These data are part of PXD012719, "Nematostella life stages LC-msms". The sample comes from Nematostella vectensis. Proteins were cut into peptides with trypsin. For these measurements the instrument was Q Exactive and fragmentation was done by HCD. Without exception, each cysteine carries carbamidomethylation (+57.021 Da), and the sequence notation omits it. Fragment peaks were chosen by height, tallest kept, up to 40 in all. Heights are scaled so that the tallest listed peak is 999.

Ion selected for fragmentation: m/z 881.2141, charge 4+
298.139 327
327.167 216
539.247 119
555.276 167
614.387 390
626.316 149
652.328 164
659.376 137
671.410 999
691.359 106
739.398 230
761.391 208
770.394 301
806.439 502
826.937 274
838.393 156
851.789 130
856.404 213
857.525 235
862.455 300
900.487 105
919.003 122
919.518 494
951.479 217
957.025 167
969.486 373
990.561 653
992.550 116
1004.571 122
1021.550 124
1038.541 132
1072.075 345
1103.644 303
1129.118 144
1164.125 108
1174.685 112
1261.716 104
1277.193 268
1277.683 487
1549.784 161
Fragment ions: y6 = 614.387; y7 = 671.410; y10 = 1004.571; y17++ = 900.487; y18++ = 957.025; y19++ = 1021.550; y20++ = 1072.075; y22++ = 1164.125; y24++ = 1277.193; y24+++ = 851.789; b8 = 856.404; b9 = 969.486; b5-H2O = 539.247; b6-H2O = 652.328; b8-H2O = 838.393; b9-H2O = 951.479; PEA internal = 298.139; PTQ internal = 327.167; PTQID internal = 555.276; PTQIDA internal = 626.316
Proposed sequence: ETPTQIDAIPEAITELQRPVEADFSVGPSGLIK
How sure: 0.90
Other candidates: -
Mods: none
Cleavages seen: 10 of 32
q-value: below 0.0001
Measured neutral mass: 3520.827 Da